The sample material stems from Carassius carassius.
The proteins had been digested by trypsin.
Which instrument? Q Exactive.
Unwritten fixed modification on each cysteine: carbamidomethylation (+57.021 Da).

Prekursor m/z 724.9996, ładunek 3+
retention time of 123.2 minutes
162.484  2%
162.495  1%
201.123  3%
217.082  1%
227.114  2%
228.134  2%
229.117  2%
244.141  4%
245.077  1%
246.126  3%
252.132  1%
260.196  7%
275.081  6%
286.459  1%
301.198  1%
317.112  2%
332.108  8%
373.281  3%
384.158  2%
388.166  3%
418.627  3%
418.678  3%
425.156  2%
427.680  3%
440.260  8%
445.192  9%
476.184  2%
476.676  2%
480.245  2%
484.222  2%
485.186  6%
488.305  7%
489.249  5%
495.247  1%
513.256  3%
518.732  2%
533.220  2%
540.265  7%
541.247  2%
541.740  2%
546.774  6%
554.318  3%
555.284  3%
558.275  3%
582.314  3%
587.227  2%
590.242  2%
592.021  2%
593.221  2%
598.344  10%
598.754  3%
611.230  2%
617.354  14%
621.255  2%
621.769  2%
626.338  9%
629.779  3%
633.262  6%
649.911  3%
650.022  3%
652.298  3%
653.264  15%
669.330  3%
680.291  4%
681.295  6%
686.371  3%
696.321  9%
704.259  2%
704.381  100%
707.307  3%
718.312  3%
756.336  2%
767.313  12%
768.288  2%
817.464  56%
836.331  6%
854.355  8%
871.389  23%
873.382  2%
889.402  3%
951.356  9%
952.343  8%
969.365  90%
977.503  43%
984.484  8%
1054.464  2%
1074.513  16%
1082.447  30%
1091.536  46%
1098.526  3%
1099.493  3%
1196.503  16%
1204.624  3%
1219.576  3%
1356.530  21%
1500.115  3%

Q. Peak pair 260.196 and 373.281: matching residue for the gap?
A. The gap equals 113.085 and corresponds to leucine or isoleucine (L/I), which has a residue mass of 113.084.

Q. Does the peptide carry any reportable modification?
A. Yes. Modification entry: phosphorylation on T3.

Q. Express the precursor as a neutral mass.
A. (m/z − 1.00728) × 3 = 2171.977 Da.

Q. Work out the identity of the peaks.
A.
y_2: 260.196
y_3: 373.281
y_4: 488.305
y_5: 617.354
y_6: 704.381
y_7: 817.464
y_8: 977.503
y_8++: 489.249
y_9: 1091.536
y_10: 1204.624
b_2: 244.141
b_3: 425.156
b_5: 653.264
b_6: 767.313
b_6++: 384.158
b_7: 854.355
b_7++: 427.680
b_8: 969.365
b_8++: 485.186
b_9: 1082.447
b_9++: 541.740
b_10: 1196.503
b_10++: 598.754
b_11: 1356.530
y_6-H2O: 686.371
y_8-H2O++: 480.245
y_9-NH3: 1074.513
b_2-NH3: 227.114
b_4-H3PO4: 440.260
b_5-H3PO4: 555.284
b_6-H3PO4: 669.330
b_7-H2O: 836.331
b_8-H3PO4: 871.389
b_8-H2O: 951.356
b_8-NH3: 952.343
b_8-H2O++: 476.184
b_8-NH3++: 476.676
b_9-H3PO4: 984.484
b_9-NH3++: 533.220
b_10-H3PO4: 1098.526
b_10-NH3++: 590.242
b_11-H3PO4++: 629.779
int LS: 201.123
int SE: 217.082
int LN: 228.134
int LD: 229.117
int ED: 245.077
int NC: 275.081
int DNS: 317.112
int SED: 332.108
int LNC: 388.166
int LSED: 445.192

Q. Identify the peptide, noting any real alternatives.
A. SRT[Phospho]LDNSDLNCLSEDLLK [95%]